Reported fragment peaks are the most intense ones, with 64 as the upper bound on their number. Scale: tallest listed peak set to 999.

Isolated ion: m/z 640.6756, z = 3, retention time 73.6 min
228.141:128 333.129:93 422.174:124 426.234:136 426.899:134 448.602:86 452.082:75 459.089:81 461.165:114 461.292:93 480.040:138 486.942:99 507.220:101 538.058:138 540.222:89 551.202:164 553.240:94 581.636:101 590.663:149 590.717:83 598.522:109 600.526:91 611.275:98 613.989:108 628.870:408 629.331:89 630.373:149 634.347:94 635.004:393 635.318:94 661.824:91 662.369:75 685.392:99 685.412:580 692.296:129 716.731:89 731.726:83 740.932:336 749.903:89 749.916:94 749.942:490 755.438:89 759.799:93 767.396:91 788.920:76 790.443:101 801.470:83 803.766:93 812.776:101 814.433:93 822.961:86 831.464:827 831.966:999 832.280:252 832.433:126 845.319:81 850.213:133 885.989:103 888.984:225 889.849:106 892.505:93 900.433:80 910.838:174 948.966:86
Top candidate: unknown
Observed mass: 1919.005 Da

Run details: Species of origin: Bos taurus. Experimental condition: material: feces; setting: rewilded free-ranging herd, forest and coastal foraging; extract: microbial cell protein, in-gel tryptic digest. The digesting enzyme was trypsin. The instrument in this experiment was timsTOF Pro.